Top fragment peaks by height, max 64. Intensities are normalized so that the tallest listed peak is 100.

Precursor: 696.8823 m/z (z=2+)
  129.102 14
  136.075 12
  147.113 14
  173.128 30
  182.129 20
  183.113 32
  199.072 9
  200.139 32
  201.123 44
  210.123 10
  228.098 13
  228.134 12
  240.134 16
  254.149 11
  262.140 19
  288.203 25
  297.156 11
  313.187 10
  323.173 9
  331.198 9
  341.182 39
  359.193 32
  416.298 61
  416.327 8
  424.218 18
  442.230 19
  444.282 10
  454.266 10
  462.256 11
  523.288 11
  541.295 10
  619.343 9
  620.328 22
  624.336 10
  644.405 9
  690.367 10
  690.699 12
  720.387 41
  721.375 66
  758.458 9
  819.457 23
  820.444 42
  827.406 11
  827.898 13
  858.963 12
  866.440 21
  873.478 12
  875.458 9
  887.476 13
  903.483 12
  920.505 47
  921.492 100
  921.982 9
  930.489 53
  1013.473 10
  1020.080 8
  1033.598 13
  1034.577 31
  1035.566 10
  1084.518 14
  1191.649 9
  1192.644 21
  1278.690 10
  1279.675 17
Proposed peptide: ISGTLTVTGTSLN(deam)K (99%)
Formula: C59H105N15O23 | Theoretical neutral mass: 1391.7508 Da | Precursor mass error: -0.5 ppm | Share of listed intensity explained: 45% | Cleavages seen: 10 of 13 | Protein match: Endonuclease/exonuclease/phosphatase (Fjoh_0074, A5FNW0) | Observed mass: 1391.750 Da | Residues whose order the peaks leave open: G3-T4, G9-T10, S11-L12
Fragment assignments: 129.102 y(1)-H2O, 147.113 y(1), 173.128 a(2), 183.113 b(2)-H2O, 201.123 b(2), 240.134 b(3)-H2O, 262.140 y(2), 331.198 a(4), 341.182 b(4)-H2O, 359.193 b(4), 454.266 b(5)-H2O, 462.256 y(4), 620.328 y(6), 721.375 y(7), 820.444 y(8), 903.483 y(9)-H2O, 921.492 y(9), 1034.577 y(10), 1192.644 y(12), 1279.675 y(13)

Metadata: The sample under study is from Flavobacterium johnsoniae UW101. Conditions of this sample: strain: UW101; extract: SDS-PAGE gel bands, trypsin digest. Proteins were proteolysed with trypsin. Acquired on Orbitrap Fusion Lumos.